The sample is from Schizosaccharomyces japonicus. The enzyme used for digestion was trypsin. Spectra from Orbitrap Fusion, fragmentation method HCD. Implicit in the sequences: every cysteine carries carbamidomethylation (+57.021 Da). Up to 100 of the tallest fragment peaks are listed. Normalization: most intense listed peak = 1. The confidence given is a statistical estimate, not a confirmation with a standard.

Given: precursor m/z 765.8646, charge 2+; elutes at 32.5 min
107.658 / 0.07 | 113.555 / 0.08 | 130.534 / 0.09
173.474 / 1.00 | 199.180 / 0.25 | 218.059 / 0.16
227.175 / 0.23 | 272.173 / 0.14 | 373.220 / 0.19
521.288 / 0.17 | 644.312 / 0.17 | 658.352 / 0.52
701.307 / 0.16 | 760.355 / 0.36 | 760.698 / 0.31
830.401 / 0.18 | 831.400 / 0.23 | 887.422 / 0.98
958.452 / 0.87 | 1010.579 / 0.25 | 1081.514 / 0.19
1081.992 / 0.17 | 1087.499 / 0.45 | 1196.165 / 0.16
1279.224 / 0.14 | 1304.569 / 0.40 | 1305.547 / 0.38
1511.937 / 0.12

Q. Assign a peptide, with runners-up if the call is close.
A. LLGCEAGGDGIDTPR
How sure: 99%
Alternative assignments: n/a

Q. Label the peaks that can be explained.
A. 199.180 is a2, 218.059 is int(GC), 227.175 is b2, 272.173 is y2, 373.220 is y3, 644.312 is b6, 658.352 is y6, 830.401 is y8, 887.422 is y9, 958.452 is y10, 1087.499 is y11

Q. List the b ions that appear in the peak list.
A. b2 and b6.

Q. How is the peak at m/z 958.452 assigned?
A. m/z 958.452, ion y10, the last 10 residues (AGGDGIDTPR), charge 1+.

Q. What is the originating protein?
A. Tryptophan synthase (trp2, B6K8C9), residues 553 to 567.